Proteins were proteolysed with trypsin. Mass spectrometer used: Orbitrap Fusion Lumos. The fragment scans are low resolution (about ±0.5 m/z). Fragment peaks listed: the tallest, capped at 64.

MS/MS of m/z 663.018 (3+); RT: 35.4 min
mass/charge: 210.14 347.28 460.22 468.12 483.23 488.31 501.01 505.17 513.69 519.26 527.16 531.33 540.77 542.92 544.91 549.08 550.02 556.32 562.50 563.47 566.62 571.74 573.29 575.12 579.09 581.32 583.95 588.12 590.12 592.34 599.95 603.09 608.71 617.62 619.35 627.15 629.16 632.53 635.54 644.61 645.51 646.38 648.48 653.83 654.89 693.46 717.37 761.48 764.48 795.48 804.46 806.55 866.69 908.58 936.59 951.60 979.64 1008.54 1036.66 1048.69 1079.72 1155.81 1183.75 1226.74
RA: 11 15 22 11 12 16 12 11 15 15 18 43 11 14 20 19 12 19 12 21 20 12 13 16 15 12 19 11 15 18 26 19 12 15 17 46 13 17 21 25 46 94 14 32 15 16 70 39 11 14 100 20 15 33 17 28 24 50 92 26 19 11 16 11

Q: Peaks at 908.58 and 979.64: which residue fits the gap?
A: The gap comes to 71.06. The residue that fits is alanine (A), residue mass 71.04.

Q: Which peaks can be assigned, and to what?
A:
347.28  y3
460.22  y4
505.17  y10 2+
519.26  b11 2+
531.33  y5
540.77  y11 2+
563.47  b6
592.34  b12 2+
627.15  b13-H2O 2+
646.38  y6
717.37  y7
761.48  b8
764.48  b16 2+
804.46  y8
908.58  b9
951.60  y9
979.64  b10
1008.54  y10
1036.66  b11
1079.72  y11
1183.75  b12
1226.74  y12

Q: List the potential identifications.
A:
1. IGAPHSVVFAGFSADALATR (99%)

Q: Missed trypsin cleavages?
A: Missed cleavages: none.

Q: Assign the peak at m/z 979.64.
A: Assignment for m/z 979.64: b10, i.e. the first 10 residues (IGAPHSVVFA), charge 1+.